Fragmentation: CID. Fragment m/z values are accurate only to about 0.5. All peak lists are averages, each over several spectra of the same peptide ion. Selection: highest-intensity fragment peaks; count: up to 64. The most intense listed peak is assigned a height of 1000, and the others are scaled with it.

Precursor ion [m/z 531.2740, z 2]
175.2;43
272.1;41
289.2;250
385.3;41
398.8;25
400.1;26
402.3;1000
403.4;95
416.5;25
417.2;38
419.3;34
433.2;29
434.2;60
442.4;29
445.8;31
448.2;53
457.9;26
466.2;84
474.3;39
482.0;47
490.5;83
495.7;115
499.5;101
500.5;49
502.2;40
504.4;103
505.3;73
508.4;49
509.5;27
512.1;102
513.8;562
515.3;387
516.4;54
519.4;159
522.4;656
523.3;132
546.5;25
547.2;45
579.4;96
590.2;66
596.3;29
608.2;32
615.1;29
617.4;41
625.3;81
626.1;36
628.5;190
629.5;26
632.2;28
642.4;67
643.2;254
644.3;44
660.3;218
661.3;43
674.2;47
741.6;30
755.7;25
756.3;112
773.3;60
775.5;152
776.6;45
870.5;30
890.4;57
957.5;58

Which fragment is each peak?
175.2 y1 +R; 289.2 y2 +N; 402.3 y3 +L; 515.3 y4 +I; 628.5 y5 +L; 775.5 y6 +M(+15.99); 445.8 y7++ +D; 474.3 y8++ +G; 434.2 b4; 547.2 b5 +L; 660.3 b6 +I; 385.3 y3-NH3; 417.2 b4-NH3; 642.4 b6-H2O; 870.5 b8-NH3; 522.4 p-H2O++; 403.4 y3 M+1; 516.4 y4 M+1; 629.5 y5 M+1; 661.3 b6 M+1; 776.6 y6 M+1

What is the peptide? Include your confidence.
NGDM(+15.99)LILNR
Confidence: 99%

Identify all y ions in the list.
y1, y2, y3, y4, y5, y6, y7 and y8.